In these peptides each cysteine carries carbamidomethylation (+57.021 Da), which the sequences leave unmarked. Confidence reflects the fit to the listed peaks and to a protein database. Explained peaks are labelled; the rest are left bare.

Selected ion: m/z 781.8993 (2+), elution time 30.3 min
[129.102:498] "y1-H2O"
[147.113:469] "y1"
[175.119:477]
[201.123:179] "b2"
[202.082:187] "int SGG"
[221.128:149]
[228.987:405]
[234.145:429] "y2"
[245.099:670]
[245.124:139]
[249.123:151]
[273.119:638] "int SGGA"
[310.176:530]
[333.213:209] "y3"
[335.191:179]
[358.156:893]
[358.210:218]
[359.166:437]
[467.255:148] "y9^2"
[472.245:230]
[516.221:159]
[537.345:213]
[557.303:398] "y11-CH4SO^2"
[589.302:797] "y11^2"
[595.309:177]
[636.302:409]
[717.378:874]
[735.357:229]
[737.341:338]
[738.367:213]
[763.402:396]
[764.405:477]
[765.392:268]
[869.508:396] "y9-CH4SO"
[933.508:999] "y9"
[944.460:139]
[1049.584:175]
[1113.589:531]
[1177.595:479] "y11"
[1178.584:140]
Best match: ISGGAPM(ox)PM(ox)GTVVVSK
Est. probability: 90%
Modifications: oxidation on M7 and oxidation on M9
Elemental formula: C66H115N17O22S2
Error: -0.2 ppm
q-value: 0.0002
Neutral mass: 1561.784 Da
Order taken from the database: I1-S2, G3-A5, P6-M7, P8-V13

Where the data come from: The sample was digested using trypsin. Fragment spectra were generated by HCD and measured on Orbitrap Exploris 480.